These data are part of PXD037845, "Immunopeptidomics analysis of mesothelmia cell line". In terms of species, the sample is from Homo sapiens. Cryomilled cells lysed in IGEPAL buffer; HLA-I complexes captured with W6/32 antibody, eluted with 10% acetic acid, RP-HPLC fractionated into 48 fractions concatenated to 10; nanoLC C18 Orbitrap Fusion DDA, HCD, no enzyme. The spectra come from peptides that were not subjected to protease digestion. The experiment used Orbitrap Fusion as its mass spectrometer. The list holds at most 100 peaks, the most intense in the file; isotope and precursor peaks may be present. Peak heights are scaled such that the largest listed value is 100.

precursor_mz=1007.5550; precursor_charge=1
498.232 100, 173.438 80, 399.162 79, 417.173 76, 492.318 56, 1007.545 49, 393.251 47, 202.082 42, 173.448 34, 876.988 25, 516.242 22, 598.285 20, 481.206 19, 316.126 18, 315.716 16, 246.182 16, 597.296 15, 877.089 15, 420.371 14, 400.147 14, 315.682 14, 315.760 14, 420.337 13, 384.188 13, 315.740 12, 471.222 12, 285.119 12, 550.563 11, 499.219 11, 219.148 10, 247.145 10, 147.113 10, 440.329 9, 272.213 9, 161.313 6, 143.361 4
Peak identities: 147.113 = y1, 202.082 = b2, 219.148 = int. VF-CO, 246.182 = y2, 247.145 = int. VF, 316.126 = b3, 393.251 = y3, 399.162 = b4-H2O, 400.147 = b4-NH3, 417.173 = b4, 492.318 = y4, 498.232 = b5-H2O, 499.219 = b5-NH3, 516.242 = b5, 597.296 = b6-H2O, 598.285 = b6-NH3
Candidates:
  NSNTVVFVK	0.99
Formula: C45H74N12O14; Share of listed intensity explained: 59%; Protein: TOX high mobility group box family member 4 (TOX4, O94842); Protein positions: 613-621; Protein's organism: Homo sapiens; Neutral mass: 1006.548 Da